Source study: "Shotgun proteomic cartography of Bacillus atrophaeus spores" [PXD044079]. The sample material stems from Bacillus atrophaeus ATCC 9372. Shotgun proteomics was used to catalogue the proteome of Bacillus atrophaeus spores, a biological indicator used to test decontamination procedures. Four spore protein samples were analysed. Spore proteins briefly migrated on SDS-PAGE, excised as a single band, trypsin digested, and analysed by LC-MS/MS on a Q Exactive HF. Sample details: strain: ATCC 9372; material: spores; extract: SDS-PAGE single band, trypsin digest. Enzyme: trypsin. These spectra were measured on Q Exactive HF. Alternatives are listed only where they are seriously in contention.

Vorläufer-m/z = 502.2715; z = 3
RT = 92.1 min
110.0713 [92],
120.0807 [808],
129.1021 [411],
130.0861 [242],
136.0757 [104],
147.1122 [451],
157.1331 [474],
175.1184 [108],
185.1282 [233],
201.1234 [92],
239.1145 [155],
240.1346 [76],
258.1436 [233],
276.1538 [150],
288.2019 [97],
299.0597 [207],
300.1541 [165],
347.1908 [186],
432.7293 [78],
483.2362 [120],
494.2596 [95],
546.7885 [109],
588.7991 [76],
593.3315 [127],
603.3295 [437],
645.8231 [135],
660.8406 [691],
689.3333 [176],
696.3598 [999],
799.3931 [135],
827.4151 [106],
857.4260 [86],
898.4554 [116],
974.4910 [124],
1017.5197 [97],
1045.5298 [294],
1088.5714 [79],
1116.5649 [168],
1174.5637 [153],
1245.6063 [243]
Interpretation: IADLLDRDVFAEK (99%)
Elemental formula: C67H109N17O22 | Share of listed intensity explained: 66% | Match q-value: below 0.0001 | Protein: Adenylosuccinate synthetase (purA, A0ABM5M3I2) | Taxon: Bacillus atrophaeus | Precursor neutral mass: 1503.793 Da | Residues the ladder does not order: L5-D6, R7-D8
Labelled peaks:
110.0713 [92] = n/a,
120.0807 [808] = Imm-F,
129.1021 [411] = y1-H2O,
130.0861 [242] = y1-NH3,
136.0757 [104] = n/a,
147.1122 [451] = y1,
157.1331 [474] = a2,
175.1184 [108] = n/a,
185.1282 [233] = b2,
201.1234 [92] = n/a,
239.1145 [155] = n/a,
240.1346 [76] = n/a,
258.1436 [233] = y2-H2O,
276.1538 [150] = y2,
288.2019 [97] = n/a,
299.0597 [207] = n/a,
300.1541 [165] = b3,
347.1908 [186] = y3,
432.7293 [78] = y7^2,
483.2362 [120] = n/a,
494.2596 [95] = y4,
546.7885 [109] = y9^2,
588.7991 [76] = n/a,
593.3315 [127] = y5,
603.3295 [437] = y10^2,
645.8231 [135] = n/a,
660.8406 [691] = y11^2,
689.3333 [176] = n/a,
696.3598 [999] = y12^2,
799.3931 [135] = n/a,
827.4151 [106] = n/a,
857.4260 [86] = n/a,
898.4554 [116] = n/a,
974.4910 [124] = n/a,
1017.5197 [97] = n/a,
1045.5298 [294] = n/a,
1088.5714 [79] = n/a,
1116.5649 [168] = n/a,
1174.5637 [153] = n/a,
1245.6063 [243] = n/a